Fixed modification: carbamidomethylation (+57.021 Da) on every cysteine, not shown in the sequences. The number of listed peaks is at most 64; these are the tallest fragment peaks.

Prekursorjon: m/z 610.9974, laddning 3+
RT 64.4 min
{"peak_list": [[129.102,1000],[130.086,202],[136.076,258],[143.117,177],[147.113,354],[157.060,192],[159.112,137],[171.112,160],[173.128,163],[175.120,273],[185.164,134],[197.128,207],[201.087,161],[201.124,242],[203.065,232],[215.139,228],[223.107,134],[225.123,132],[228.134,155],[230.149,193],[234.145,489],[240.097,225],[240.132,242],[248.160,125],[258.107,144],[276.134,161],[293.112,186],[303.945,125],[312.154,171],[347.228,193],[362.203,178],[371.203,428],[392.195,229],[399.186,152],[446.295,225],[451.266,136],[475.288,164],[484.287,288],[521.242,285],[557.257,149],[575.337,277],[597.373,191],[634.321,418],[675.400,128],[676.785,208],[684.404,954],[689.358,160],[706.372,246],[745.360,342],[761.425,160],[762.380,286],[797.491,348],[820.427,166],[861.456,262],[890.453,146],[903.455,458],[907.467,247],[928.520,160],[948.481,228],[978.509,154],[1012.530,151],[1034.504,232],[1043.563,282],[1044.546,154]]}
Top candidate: TKFQSPVDMLSILHSK
Match confidence: secure
Molecular formula: C82H135N21O24S; Monoisotopic mass: 1829.9710 Da; Explained intensity: 40%; Bonds covered: 11 of 15; Species: Mus musculus
Assigned peaks: 147.11 y1+ +K; 234.15 y2+ +S; 371.20 y3+ +H; 484.29 y4+ +L; 597.37 y5+ +I; 684.40 y6+ +S; 797.49 y7+ +L; 928.52 y8+ +M; 1043.56 y9+ +D; 230.15 b2+ +TK; 689.36 b6+; 903.46 b8+ +VD; 1034.50 b9+ +M; 129.10 y1-H2O+; 130.09 y1-NH3+; 312.15 internal PVD; 399.19 internal SPVD; 451.27 internal SILH
Apparently also in the isolation window: SDSGEYELSVQIENMK, 3+, precursor 610.28. Ions: 203.07 b2+; 392.20 y3+; 521.24 y4+; 634.32 y5+; 762.38 y6+; 948.48 y8+

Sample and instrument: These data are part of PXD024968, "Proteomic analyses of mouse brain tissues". Species sampled: Mus musculus. Proteins were cut into peptides with trypsin. The instrument in this experiment was Q Exactive HF; ions were fragmented by HCD.